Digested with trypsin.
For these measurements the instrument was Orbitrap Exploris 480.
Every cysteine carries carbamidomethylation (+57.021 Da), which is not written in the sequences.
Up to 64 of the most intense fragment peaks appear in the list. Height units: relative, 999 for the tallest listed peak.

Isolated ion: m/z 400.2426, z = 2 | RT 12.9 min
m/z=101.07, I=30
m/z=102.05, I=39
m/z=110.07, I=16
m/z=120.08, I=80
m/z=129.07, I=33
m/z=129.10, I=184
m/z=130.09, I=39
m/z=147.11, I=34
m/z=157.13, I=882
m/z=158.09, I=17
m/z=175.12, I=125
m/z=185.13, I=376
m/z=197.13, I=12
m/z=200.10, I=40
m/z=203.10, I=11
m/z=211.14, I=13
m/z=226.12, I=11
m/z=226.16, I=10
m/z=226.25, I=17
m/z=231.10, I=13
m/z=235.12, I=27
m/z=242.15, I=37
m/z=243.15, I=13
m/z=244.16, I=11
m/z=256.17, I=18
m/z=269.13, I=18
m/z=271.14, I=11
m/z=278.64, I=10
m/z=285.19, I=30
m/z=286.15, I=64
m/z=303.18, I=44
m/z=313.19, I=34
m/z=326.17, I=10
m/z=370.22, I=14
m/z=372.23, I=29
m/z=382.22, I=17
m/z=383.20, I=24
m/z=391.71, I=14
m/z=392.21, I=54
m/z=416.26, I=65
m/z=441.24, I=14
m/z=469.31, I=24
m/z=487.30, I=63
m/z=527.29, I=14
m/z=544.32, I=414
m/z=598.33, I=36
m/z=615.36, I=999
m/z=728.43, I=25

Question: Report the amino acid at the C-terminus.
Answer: R, that is, arginine.

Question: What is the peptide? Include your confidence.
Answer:
1) ALAGALQR, 0.99

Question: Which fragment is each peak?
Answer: y6 at 615.36; a2 at 157.13; y5 at 544.32; b2 at 185.13; y1 at 175.12; y3 at 416.26; y2-NH3 at 286.15; y4 at 487.30; y2 at 303.18; int AGA at 200.10; int LQ at 242.15; y6-NH3 at 598.33; b4 at 313.19; int AG at 129.07; imm(Q) at 101.07; a4 at 285.19; y7 at 728.43; b3 at 256.17; y1-NH3 at 158.09; y5-NH3 at 527.29